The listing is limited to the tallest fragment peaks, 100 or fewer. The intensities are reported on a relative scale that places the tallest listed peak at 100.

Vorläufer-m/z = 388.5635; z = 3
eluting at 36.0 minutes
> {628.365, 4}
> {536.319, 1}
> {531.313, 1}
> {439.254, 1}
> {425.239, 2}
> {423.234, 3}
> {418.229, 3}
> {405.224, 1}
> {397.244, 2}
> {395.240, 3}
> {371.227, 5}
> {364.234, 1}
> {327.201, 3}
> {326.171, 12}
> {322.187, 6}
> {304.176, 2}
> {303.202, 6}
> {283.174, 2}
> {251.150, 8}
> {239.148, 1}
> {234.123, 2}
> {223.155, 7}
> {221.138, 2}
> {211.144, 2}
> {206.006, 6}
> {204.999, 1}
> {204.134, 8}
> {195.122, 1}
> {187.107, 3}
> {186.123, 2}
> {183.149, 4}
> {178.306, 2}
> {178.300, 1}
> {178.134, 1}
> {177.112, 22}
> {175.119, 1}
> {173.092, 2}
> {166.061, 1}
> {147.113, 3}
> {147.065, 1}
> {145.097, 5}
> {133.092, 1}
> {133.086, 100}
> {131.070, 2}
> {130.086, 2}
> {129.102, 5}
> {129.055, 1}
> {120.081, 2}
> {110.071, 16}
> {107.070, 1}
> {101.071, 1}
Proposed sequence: TALHIPLDVGK, 99%
PTMs: none | Elemental formula: C53H90N14O15 | Theoretical neutral mass: 1162.6710 Da | Matched intensity: 34% | Backbone bonds with an ion: 8 of 10 | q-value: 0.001
Ion assignments:
- 110.071: imm. H
- 129.102: y1-H2O
- 130.086: y1-NH3
- 145.097: a2
- 147.113: y1
- 173.092: b2
- 186.123: y2-H2O
- 187.107: y2-NH3
- 204.134: y2
- 303.202: y3
- 322.187: internal ALH
- 326.171: internal PLD
- 364.234: internal LHI
- 371.227: y7^2
- 395.240: a4
- 405.224: b4-H2O
- 418.229: y4
- 423.234: b4
- 425.239: internal PLDV
- 439.254: internal IPLD
- 531.313: y5
- 536.319: b5
- 628.365: y6

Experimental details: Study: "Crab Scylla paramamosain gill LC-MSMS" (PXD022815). Taxon: Scylla paramamosain. Proteolysis was carried out with trypsin. Spectra were acquired by HCD fragmentation; the instrument was Orbitrap Fusion Lumos.